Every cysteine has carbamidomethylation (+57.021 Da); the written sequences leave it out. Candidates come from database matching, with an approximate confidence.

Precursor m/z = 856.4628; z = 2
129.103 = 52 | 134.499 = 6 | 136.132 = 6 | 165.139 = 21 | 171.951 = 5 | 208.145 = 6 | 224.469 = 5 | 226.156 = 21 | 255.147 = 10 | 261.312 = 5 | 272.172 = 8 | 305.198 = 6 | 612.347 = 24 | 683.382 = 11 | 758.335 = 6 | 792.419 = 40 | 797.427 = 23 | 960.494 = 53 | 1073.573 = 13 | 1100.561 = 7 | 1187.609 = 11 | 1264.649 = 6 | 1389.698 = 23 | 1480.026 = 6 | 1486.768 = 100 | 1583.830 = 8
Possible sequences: {"KPPTTNIYNAPTAAPR": 0.99}
PTMs: none
Elemental formula: C76H122N22O23
Calculated monoisotopic mass: 1710.9053 Da
Precursor error: +3.3 ppm
Bonds covered: 10 of 15
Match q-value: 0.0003
Protein match: Uncharacterized protein (SMACR_01072, A0A8S8ZLU2)
Protein's organism: Sordaria macrospora
Interpreted peaks:
129.103 = 52 "?" | 134.499 = 6 "?" | 136.132 = 6 "?" | 165.139 = 21 "?" | 171.951 = 5 "?" | 208.145 = 6 "b2-H2O" | 224.469 = 5 "?" | 226.156 = 21 "b2" | 255.147 = 10 "y2-NH3" | 261.312 = 5 "?" | 272.172 = 8 "y2" | 305.198 = 6 "b3-H2O" | 612.347 = 24 "y6" | 683.382 = 11 "y7" | 758.335 = 6 "?" | 792.419 = 40 "y15^2+" | 797.427 = 23 "y8" | 960.494 = 53 "y9" | 1073.573 = 13 "y10" | 1100.561 = 7 "b10" | 1187.609 = 11 "y11" | 1264.649 = 6 "?" | 1389.698 = 23 "y13" | 1480.026 = 6 "?" | 1486.768 = 100 "y14" | 1583.830 = 8 "y15"

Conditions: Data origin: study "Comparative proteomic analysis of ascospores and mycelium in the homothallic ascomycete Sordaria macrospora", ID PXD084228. Biological source: Sordaria macrospora. The sample: genotype: wild type; medium: SWG medium. Proteolysis was carried out with trypsin. Instrument = Q Exactive HF; fragmentation = HCD.